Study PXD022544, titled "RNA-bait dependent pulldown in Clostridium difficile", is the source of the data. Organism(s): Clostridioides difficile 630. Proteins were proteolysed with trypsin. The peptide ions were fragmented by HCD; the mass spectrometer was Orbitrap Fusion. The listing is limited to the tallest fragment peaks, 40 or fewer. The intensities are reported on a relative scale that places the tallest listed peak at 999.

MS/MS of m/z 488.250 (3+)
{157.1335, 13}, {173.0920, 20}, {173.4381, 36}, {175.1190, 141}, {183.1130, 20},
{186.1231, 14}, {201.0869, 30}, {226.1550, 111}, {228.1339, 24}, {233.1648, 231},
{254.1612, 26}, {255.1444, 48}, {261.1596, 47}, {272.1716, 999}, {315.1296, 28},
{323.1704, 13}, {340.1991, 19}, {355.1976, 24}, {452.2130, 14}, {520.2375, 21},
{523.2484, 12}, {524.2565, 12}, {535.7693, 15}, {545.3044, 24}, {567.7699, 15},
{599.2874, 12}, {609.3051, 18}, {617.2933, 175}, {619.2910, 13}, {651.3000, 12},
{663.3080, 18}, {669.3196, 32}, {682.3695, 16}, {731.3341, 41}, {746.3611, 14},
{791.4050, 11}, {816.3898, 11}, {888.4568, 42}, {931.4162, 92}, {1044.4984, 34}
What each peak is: 175.1190: y1; 272.1716: y2; 663.3080: y5; 791.4050: y6; 888.4568: y7; 261.1596: b2; 254.1612: y2-18; 255.1444: y2-17; 233.1648: a2; 173.0920: int AE-28; 201.0869: int AE; 226.1550: int PK; 315.1296: int AEN; 340.1991: int NPK; 355.1976: int PKE; 520.2375: int KEFD; 617.2933: int PKEFD
Peptide: FLAENPKEFDPR
Est. probability: 0.99
PTMs: none
Share of listed intensity explained: 80%
Bond coverage: 6 of 11
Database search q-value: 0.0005
From protein: Fructose-1,6-bisphosphate aldolase (fba, Q188J1)
Organism: Clostridioides difficile
Measured neutral mass: 1461.728 Da
Order not fixed by the main ion series: F1-L2, A3-N5, E8-D10